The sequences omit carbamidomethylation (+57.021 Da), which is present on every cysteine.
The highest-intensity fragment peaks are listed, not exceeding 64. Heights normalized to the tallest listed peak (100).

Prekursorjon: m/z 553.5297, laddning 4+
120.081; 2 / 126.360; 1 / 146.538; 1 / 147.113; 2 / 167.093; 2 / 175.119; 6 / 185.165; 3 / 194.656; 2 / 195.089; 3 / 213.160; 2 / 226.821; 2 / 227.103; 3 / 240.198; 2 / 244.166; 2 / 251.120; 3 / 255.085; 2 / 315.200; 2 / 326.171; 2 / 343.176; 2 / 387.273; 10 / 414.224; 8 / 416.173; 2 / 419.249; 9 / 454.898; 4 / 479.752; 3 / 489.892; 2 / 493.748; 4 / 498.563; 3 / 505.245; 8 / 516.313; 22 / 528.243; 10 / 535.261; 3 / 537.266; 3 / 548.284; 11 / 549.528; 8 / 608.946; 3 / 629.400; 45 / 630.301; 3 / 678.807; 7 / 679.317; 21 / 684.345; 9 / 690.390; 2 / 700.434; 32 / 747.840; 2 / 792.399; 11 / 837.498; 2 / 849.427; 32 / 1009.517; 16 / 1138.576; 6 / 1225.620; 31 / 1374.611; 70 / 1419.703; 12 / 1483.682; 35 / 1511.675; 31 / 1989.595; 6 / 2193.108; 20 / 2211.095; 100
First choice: IRYDMLGHSGEDHALELVR (0.99)
PTMs: none
Molecular formula: C95H151N29O30S
Calculated monoisotopic mass: 2210.0902 Da
Precursor mass error: -0.2 ppm
Backbone bonds with an ion: 13 of 18
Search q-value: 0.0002
From protein: von Willebrand factor A domain-containing protein 8 (LOC113501696, A0A7E5WDE9)
Residues: 1244-1262
Measured neutral mass: 2210.090 Da
Residues whose order the peaks leave open: I1-D4, G10-E11, L17-V18
Ions assigned:
  167.093 GH-CO internal
  175.119 y1+
  185.165 LV-CO internal
  195.089 GH internal
  213.160 LV internal
  315.200 y5++
  387.273 y3+
  419.249 y7++
  454.898 y12+++
  493.748 b8++
  516.313 y4+
  528.243 b14+++
  537.266 b9++
  548.284 b4+
  608.946 b16+++
  629.400 y5+
  630.301 b11++
  678.807 b12-H2O++
  679.317 b5+
  700.434 y6+
  792.399 b6+
  837.498 y7+
  849.427 b7+
  1138.576 y10+
  1225.620 y11+
  1374.611 b12+
  1419.703 y13+
  1483.682 a13+
  1511.675 b13+
  2211.095 parent+

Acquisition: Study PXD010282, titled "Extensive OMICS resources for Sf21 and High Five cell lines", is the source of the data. The study covers Spodoptera frugiperda and Trichoplusia ni. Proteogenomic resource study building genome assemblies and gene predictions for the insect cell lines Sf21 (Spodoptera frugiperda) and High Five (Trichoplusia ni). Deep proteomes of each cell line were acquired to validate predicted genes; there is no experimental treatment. Conditions of this sample: strain: High Five; material: cells; extract: tryptic peptides, high pH reversed-phase prefractionated; method: MaxQuant Andromeda peak list, HCD FTMS. Protease used: trypsin. Fragment m/z values are singly charged equivalents where a charge could be assigned, and as recorded otherwise.